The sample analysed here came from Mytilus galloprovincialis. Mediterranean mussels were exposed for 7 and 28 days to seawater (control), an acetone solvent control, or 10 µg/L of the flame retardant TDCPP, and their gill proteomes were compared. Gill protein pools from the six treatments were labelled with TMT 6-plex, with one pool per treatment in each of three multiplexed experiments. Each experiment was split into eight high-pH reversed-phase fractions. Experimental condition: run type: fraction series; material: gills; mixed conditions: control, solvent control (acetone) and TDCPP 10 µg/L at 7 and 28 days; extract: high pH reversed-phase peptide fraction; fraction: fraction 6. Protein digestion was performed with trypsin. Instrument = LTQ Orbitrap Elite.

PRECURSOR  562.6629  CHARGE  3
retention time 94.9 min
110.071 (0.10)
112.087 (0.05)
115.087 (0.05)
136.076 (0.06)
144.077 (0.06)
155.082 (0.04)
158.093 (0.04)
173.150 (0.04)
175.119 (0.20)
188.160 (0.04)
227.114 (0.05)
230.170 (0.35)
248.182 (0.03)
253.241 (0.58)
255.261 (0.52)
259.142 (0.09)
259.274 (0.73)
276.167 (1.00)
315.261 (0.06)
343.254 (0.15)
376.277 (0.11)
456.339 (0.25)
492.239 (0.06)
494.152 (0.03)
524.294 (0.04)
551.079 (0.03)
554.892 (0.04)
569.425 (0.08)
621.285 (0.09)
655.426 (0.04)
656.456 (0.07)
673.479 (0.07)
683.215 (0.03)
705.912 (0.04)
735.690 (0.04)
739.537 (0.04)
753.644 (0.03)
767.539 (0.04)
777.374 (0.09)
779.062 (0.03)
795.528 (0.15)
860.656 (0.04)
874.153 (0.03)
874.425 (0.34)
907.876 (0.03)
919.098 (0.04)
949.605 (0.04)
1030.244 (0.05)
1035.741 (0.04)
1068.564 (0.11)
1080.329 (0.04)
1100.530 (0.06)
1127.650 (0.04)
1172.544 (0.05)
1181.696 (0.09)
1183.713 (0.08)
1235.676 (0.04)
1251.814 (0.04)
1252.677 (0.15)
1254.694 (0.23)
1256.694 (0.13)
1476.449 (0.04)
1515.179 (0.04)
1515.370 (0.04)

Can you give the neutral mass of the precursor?
1684.967 Da = 3 × (m/z − 1.00728).

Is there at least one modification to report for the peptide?
Yes, the peptide is modified: a TMT 6/10/11-plex tag on the N-terminus.

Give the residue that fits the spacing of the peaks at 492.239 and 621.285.
The gap equals 129.046 and corresponds to glutamate (E), which has a residue mass of 129.043.

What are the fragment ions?
mz,ion
112.087,immonium R-NH3
158.093,y1-NH3
175.119,y1
230.170,whole tag
259.142,y2-NH3
276.167,y2
315.261,a1
343.254,b1
456.339,b2
492.239,y4
569.425,b3
621.285,y5
656.456,b4
705.912,b11++
777.374,y7
795.528,b5-NH3
874.425,y8
949.605,b7-NH3
1100.530,y10-NH3

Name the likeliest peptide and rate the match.
(+229.16)-LLLSRPGVETDTR, 0.99